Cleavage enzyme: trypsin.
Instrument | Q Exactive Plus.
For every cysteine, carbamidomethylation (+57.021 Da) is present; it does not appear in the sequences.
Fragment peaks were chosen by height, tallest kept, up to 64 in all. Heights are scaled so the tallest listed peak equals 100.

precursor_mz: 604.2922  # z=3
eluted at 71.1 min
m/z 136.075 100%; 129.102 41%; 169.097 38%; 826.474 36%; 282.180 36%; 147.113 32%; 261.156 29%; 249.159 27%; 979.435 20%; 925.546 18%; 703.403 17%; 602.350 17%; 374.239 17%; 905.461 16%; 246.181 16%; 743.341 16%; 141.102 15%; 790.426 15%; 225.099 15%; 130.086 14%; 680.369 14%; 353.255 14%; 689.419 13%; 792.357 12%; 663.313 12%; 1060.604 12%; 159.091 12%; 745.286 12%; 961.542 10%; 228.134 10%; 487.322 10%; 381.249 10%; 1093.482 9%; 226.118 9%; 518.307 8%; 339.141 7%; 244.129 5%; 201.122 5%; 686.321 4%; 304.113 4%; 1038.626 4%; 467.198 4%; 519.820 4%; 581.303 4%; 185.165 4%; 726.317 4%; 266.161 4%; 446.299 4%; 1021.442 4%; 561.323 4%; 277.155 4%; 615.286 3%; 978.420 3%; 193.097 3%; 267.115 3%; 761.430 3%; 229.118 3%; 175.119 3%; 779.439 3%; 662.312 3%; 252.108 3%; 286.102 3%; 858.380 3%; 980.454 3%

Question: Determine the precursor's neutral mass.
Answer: 1809.855 Da, which is the difference m/z − 1.00728 multiplied by 3.

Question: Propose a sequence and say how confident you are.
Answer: {"YLSHNAGYDSTDILNK": 0.99}

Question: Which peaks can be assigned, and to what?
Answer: {"147.113": "y1", "261.156": "y2", "374.239": "y3", "487.322": "y4", "602.350": "y5", "703.403": "y6", "790.426": "y7", "905.461": "y8", "277.155": "b2", "615.286": "b5", "686.321": "b6", "743.341": "b7", "1021.442": "b9", "129.102": "y1-H2O", "130.086": "y1-NH3", "244.129": "y2-NH3", "726.317": "b7-NH3", "249.159": "a2", "201.122": "int LS", "225.099": "int SH", "228.134": "int LN", "229.118": "int DI", "252.108": "int HN", "286.102": "int DST-H2O", "304.113": "int DST", "339.141": "int SHN", "136.075": "imm. Y"}

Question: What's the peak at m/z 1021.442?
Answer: Peak m/z 1021.442 -> b9: the first 9 residues (YLSHNAGYD), charge 1+.

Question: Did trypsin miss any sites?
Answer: There are none.